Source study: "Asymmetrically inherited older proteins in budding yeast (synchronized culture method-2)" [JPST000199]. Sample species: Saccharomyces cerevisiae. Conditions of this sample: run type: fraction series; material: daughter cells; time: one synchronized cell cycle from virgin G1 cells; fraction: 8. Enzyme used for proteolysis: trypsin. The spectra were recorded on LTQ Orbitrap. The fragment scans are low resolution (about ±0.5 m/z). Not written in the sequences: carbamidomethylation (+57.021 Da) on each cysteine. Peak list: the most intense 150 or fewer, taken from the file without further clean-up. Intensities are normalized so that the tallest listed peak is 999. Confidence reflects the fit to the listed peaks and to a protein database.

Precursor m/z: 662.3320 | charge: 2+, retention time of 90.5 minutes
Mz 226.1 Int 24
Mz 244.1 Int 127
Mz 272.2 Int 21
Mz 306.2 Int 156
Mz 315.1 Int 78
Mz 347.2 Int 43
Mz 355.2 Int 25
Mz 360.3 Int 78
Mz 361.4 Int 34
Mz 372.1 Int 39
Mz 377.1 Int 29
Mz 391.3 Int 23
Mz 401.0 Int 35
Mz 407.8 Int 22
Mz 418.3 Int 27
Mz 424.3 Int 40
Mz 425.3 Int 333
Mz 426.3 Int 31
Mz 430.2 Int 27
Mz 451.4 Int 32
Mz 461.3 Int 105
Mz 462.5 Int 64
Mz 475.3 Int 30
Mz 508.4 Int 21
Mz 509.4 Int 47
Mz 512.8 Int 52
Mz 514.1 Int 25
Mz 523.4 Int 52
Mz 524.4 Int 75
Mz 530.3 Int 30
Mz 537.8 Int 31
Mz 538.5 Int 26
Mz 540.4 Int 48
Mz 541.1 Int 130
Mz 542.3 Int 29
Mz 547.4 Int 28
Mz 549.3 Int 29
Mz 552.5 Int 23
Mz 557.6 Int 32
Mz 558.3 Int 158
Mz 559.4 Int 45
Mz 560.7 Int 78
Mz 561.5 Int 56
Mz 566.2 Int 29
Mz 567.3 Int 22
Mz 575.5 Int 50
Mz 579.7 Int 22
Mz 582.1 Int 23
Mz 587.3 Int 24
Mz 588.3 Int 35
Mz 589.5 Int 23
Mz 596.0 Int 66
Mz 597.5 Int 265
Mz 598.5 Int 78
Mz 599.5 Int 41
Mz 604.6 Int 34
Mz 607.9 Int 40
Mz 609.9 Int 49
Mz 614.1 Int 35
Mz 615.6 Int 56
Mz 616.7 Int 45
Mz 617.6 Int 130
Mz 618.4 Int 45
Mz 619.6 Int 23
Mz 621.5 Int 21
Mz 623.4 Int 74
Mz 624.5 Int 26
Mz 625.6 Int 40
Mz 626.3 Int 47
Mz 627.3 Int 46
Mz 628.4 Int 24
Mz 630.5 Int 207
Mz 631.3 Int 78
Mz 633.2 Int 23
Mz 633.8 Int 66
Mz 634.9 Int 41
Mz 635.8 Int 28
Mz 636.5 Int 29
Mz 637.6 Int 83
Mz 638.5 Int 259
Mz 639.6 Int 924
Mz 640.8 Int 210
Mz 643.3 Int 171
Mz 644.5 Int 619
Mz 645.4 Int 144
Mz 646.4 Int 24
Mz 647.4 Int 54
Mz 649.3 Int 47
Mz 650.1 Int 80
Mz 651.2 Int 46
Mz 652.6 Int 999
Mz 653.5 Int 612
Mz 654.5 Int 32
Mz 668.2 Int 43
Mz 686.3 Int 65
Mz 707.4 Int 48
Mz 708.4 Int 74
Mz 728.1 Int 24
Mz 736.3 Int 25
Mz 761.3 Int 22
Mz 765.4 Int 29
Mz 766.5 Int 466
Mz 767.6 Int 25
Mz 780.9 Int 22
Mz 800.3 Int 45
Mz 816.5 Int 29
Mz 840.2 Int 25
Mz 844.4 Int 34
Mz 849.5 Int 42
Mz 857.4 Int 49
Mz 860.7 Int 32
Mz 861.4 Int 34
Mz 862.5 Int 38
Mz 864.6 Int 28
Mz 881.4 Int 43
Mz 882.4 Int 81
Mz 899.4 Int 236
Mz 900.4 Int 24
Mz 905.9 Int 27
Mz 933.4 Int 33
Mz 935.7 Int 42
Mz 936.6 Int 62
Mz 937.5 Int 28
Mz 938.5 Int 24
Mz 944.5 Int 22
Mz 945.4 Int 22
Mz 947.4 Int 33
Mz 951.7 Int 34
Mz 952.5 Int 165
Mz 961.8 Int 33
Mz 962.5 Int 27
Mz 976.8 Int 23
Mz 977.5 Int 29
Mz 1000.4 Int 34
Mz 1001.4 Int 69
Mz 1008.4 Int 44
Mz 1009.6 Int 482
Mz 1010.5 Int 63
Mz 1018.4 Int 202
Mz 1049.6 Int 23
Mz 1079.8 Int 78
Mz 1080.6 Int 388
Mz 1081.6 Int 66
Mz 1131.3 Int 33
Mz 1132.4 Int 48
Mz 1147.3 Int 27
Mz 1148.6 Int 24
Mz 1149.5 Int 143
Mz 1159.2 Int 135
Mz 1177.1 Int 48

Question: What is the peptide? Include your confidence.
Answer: DQAGWQNVLMR[Label:13C(6)]
Posterior probability: 99%
Alternatives: nothing close

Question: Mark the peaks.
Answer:
b2-H2O	226.1
b2	244.1
b3	315.1
b4-NH3	355.2
b4	372.1
y3	425.3
y3 13C	426.3
y4	524.4
y9²⁺	541.1
b5	558.3
b5 13C	559.4
y5	638.5
b6	686.3
y6	766.5
y6 13C	767.6
b7	800.3
b8-H2O	881.4
b8-NH3	882.4
b8	899.4
b8 13C	900.4
y7	952.5
y8	1009.6
y8 13C	1010.5
y9	1080.6
y9 13C	1081.6

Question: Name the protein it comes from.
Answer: Saccharopine dehydrogenase [NAD(+), L-lysine-forming] (LYS1, P38998), residues 100 to 110.

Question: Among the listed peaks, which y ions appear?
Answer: y3, y4, y5, y6, y7, y8 and y9.

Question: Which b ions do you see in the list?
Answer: b2, b3, b4, b5, b6, b7 and b8.